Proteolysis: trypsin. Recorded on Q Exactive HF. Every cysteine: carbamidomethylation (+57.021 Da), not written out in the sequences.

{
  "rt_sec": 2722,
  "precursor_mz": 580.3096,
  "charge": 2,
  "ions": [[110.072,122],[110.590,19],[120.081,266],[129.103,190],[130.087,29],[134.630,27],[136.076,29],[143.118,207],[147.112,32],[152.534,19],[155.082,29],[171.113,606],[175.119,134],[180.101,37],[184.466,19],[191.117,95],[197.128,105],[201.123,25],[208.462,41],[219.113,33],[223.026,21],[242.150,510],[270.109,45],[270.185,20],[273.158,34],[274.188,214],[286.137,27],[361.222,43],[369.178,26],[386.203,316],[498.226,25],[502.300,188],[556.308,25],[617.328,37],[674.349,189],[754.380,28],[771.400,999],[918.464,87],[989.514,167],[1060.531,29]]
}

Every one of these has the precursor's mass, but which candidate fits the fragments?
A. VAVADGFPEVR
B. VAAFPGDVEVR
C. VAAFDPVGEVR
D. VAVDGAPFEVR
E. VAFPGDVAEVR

Best fit: B
Matches among the b and y ions: 6 for A, 12 for B, 9 for C, 6 for D and 5 for E.

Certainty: very high, 99%
Marked peaks:
- y7, 771.400
- b2, 171.113
- b3, 242.150
- y7++, 386.203
- immonium F, 120.081
- y2, 274.188
- a2, 143.118
- y6, 674.349
- y4, 502.300
- y9, 989.514
- y1, 175.119
- AF-CO internal, 191.117
- y8, 918.464
- PGD internal, 270.109
- y5, 617.328
- AF internal, 219.113
- y10, 1060.531
- PG internal, 155.082
- y7-NH3, 754.380
- PGDV internal, 369.178